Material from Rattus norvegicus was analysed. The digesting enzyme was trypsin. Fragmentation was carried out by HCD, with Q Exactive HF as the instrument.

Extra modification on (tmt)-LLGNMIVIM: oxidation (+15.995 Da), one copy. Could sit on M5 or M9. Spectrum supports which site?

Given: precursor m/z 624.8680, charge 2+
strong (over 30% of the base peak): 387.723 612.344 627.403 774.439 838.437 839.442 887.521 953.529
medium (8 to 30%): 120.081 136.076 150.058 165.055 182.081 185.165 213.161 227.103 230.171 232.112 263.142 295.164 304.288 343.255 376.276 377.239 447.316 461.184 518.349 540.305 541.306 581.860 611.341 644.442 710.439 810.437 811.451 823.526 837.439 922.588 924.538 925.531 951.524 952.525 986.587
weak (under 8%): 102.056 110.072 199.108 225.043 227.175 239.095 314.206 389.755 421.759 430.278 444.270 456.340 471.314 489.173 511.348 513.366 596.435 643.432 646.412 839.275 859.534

M5 fits y2+ at 263.142, b5+ at 774.439 and b6+ at 887.521; the alternative, M9, fails to. The position is M5, as in (tmt)-LLGNM(ox)IVIM.

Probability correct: 0.99
Peaks accounted for:
  150.06 y1+
  230.17 tag ion
  263.14 y2+
  343.26 b1+
  456.34 b2+
  513.37 b3+
  627.40 b4+
  710.44 b5-CH4SO+
  774.44 b5+
  823.53 b6-CH4SO+
  887.52 b6+
  922.59 b7-CH4SO+
  986.59 b7+